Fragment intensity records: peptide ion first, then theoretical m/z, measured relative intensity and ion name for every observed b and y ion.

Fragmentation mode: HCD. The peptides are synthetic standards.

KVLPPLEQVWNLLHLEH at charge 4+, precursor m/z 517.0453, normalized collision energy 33
<pre>
#1 156.077;47 y1
#2 219.657;6 b4 2+
#3 228.171;2 b2
#4 268.135;5 y4 2+
#5 268.184;20 b5 2+
#6 285.119;13 y2
#7 324.677;3 y5 2+
#8 324.726;2 b6 2+
#9 341.255;71 b3
#10 354.522;2 y8 3+
#11 381.219;4 y6 2+
#12 387.545;2 y9 3+
#13 389.247;3 b7 2+
#14 398.203;17 y3
#15 438.240;18 y7 2+
#16 438.307;100 b4
#17 453.276;3 b8 2+
#18 502.811;2 b9 2+
#19 531.280;40 y8 2+
#20 535.262;28 y4
#21 535.360;16 b5
#22 543.291;2 y13 3+
#23 575.642;8 y14 3+
#24 580.814;17 y9 2+
#25 644.844;6 y10 2+
#26 648.346;15 y5
#27 648.444;26 b6
#28 709.365;5 y11 2+
#29 761.430;9 y6
#30 765.907;1 y12 2+
#31 777.487;9 b7
#32 875.473;13 y7
#33 905.545;6 b8
#34 1061.553;9 y8
#35 1160.621;2 y9
</pre>

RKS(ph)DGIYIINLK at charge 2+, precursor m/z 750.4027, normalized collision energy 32
<pre>
#1 147.113;100 y1
#2 260.197;86 y2
#3 285.203;51 b2
#4 374.240;85 y3
#5 450.702;16 b7 2+
#6 487.324;59 y4
#7 507.244;35 b8 2+
#8 563.786;15 b9 2+
#9 567.229;29 b4
#10 600.408;14 y5
#11 620.808;50 b10 2+
#12 677.350;31 b11 2+
#13 737.334;27 b6
#14 763.471;26 y6
#15 900.398;30 b7
#16 933.577;45 y8
#17 1013.482;57 b8
#18 1048.604;31 y9
#19 1126.566;51 b9
#20 1215.602;14 y10
#21 1240.609;38 b10
#22 1353.693;12 b11
</pre>

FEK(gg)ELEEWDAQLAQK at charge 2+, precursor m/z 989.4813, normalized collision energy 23
<pre>
#1 147.113;7 y1
#2 275.171;23 y2
#3 277.118;4 b2
#4 346.208;41 y3
#5 459.293;30 y4
#6 519.256;39 b3
#7 587.351;17 y5
#8 648.299;34 b4
#9 658.388;33 y6
#10 696.309;2 b10 2+
#11 760.339;3 b11 2+
#12 761.383;44 b5
#13 773.415;42 y7
#14 816.881;4 b12 2+
#15 851.426;100 y13 2+
#16 852.399;6 b13 2+
#17 890.425;46 b6
#18 915.947;10 y14 2+
#19 916.429;20 b14 2+
#20 959.495;65 y8
#21 1019.468;40 b7
#22 1088.537;64 y9
#23 1205.547;32 b8
#24 1217.580;65 y10
#25 1320.574;19 b9
#26 1330.664;48 y11
#27 1391.611;13 b10
#28 1459.706;35 y12
#29 1519.670;15 b11
#30 1632.754;19 b12
#31 1701.844;3 y13
#32 1703.791;11 b13
#33 1831.850;3 b14
</pre>

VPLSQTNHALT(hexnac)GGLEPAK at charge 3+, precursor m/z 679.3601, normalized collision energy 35
<pre>
#1 147.113;22 y1
#2 197.128;14 b2
#3 218.150;12 y2
#4 310.213;2 b3
#5 315.203;100 y3
#6 397.245;3 b4
#7 439.230;3 b8 2+
#8 444.245;7 y4
#9 474.749;6 b9 2+
#10 525.303;5 b5
#11 614.351;3 y6
#12 671.372;13 y7
#13 740.394;6 b7
#14 877.453;6 b8
#15 920.476;3 y16 2+
#16 948.490;10 b9
#17 1061.574;9 b10
</pre>

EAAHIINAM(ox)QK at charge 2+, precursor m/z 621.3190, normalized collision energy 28
<pre>
#1 147.113;30 y1
#2 201.087;12 b2
#3 275.171;16 y2
#4 409.183;73 b4
#5 410.719;5 b8 2+
#6 485.761;100 y8 2+
#7 493.244;11 y4
#8 521.279;27 y9 2+
#9 522.267;57 b5
#10 556.798;20 y10 2+
#11 607.287;45 y5
#12 635.351;19 b6
#13 720.371;93 y6
#14 749.394;9 b7
#15 820.431;15 b8
#16 833.455;72 y7
#17 967.467;18 b9
#18 970.514;12 y8
#19 1095.525;5 b10
</pre>

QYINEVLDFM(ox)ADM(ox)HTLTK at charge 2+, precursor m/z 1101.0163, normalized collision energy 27
<pre>
#1 147.113;11 y1
#2 248.160;18 y2
#3 292.129;57 b2
#4 361.245;36 y3
#5 405.213;71 b3
#6 519.256;14 b4
#7 599.351;14 y5
#8 648.299;39 b5
#9 746.387;39 y6
#10 747.367;43 b6
#11 860.451;18 b7
#12 861.413;32 y7
#13 932.451;36 y8
#14 955.455;50 y16 2+
#15 975.478;14 b8
#16 1079.486;46 y9
#17 1226.554;61 y10
#18 1341.581;93 y11
#19 1454.665;100 y12
#20 1455.646;68 b12
#21 1553.734;39 y13
#22 1796.819;18 y15
</pre>

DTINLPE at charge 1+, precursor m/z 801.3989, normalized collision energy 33
<pre>
#1 217.082;29 b2
#2 245.113;100 y2
#3 330.166;34 b3
#4 358.197;10 y3
#5 444.209;67 b4
#6 557.293;43 b5
</pre>

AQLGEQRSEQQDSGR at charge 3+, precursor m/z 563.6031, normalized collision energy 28
<pre>
#1 200.103;39 b2
#2 313.187;6 b3
#3 319.172;5 y3
#4 434.199;2 y4
#5 531.750;2 y9 2+
#6 562.258;2 y5
#7 564.276;4 b10 2+
#8 595.779;8 y10 2+
#9 660.300;5 y11 2+
#10 688.811;63 y12 2+
#11 690.317;5 y6
#12 745.353;100 y13 2+
</pre>